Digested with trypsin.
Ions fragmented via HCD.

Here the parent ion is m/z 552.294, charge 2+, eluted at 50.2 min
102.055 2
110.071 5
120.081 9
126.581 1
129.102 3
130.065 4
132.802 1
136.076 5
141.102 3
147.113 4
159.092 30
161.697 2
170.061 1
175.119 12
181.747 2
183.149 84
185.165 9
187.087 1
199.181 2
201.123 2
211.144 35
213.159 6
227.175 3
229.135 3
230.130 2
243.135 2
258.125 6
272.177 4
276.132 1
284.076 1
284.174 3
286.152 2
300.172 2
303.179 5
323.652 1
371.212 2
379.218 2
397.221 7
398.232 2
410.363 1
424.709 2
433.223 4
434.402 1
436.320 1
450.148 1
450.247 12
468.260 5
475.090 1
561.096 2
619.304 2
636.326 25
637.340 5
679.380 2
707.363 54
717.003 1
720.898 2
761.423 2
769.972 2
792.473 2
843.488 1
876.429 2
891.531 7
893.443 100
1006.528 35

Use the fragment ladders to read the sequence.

Precursor record: m/z 552.294 | charge 2+ | neutral mass 1102.573 Da.

Stepping through the y ions from the C-terminus, beginning from water plus a proton (19.018):
y1 175.119: +156.101 = R
y2 303.179: +128.060 = Q
y3 450.247: +147.068 = F
y4 636.326: +186.079 = W
y5 707.363: +71.037 = A
y6 893.443: +186.080 = W
y7 1006.528: +113.085 = L/I
From the final y ion to the full peptide (MH+): 97.05 = P

b ladder from the N-terminus, baseline proton = 1.007:
b2 211.144: +210.137 = a gap that could be L/I + P
b3 397.221: +186.077 = W
b4 468.260: +71.039 = A

The matched sequence, PLWAWFQR, has a theoretical mass of 1102.571 Da. The steps do not tell L from I, so the letters chosen there are not shown by the ladders.

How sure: 99%
Identified fragments: y1 (175.12), y2 (303.18), y3 (450.25), y4 (636.33), y5 (707.36), y6 (893.44), y7 (1006.53), b2 (211.14), b3 (397.22), b4 (468.26), y2-NH3 (286.15), y3-NH3 (433.22), y4-NH3 (619.30), b3-H2O (379.22), a2 (183.15), internal WA-CO (230.13), internal WA (258.13), internal LW-CO (272.18), internal LW (300.17), imm. F (120.08), imm. W (159.09)